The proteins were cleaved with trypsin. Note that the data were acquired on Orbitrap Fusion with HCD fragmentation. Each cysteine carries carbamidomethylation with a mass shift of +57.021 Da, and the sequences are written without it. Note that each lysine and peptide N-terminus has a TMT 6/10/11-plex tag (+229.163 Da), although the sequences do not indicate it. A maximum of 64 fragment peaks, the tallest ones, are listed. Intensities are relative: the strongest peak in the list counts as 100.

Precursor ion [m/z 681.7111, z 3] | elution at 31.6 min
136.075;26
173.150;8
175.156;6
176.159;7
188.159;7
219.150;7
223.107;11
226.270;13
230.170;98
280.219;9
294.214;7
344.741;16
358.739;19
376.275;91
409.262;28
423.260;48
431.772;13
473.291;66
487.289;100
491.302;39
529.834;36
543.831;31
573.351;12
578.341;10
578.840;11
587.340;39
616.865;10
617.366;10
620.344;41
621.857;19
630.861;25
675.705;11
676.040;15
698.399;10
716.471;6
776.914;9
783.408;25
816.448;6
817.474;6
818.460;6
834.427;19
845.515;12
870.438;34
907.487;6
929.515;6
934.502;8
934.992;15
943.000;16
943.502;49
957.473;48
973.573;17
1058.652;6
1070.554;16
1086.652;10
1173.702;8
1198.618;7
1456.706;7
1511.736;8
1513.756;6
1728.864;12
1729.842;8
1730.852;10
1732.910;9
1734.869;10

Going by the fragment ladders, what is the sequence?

The precursor m/z of 681.7111 at charge 3+ translates to a neutral mass of 2042.111 Da.

y series, read from the C-terminus, beginning at water plus a proton (19.018):
y1 376.275: +357.257 = K(+229.16)
y2 491.302: +115.027 = D
y3 620.344: +129.042 = E
y4 783.408: +163.064 = Y
y5 870.438: +87.030 = S
y6 957.473: +87.035 = S
y7 1070.554: +113.081 = L/I
y8 1198.618: +128.064 = Q
y10 1456.706: +258.088 = tentatively E + E
Gap between the last y ion and the whole peptide (MH+): 586.41 = K(+229.16) with the terminal +229.16

From the N-terminus, the b series, with one proton (1.007) as its origin:
b2 716.471: +715.464 = a mass that would fit E + K(+229.16), after taking off the terminal +229.16
b3 845.515: +129.044 = E
b4 973.573: +128.058 = Q
b5 1086.652: +113.079 = L/I
b6 1173.702: +87.050 = S

Joining the ladders at b 716.471 and y 1456.706: 129.05 = E

Spectrum assigned to KEEQLSSYEDK (calc. 2042.114 Da). These steps cannot tell L from I.

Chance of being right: 99%
Fragment assignments:
m/z 136.08: immonium Y
m/z 230.17: cleaved tag
m/z 294.21: b1^2+
m/z 358.74: b2^2+
m/z 376.28: y1
m/z 423.26: b3^2+
m/z 473.29: y2-H2O
m/z 487.29: b4^2+
m/z 491.30: y2
m/z 543.83: b5^2+
m/z 578.34: b6-H2O^2+
m/z 578.84: b6-NH3^2+
m/z 587.34: b6^2+
m/z 620.34: y3
m/z 621.86: b7-H2O^2+
m/z 630.86: b7^2+
m/z 675.71: prec-H2O^3+
m/z 676.04: prec-NH3^3+
m/z 716.47: b2
m/z 776.91: b9^2+
m/z 783.41: y4
m/z 834.43: b10^2+
m/z 845.52: b3
m/z 870.44: y5
m/z 957.47: y6
m/z 973.57: b4
m/z 1070.55: y7
m/z 1086.65: b5
m/z 1173.70: b6
m/z 1198.62: y8
m/z 1456.71: y10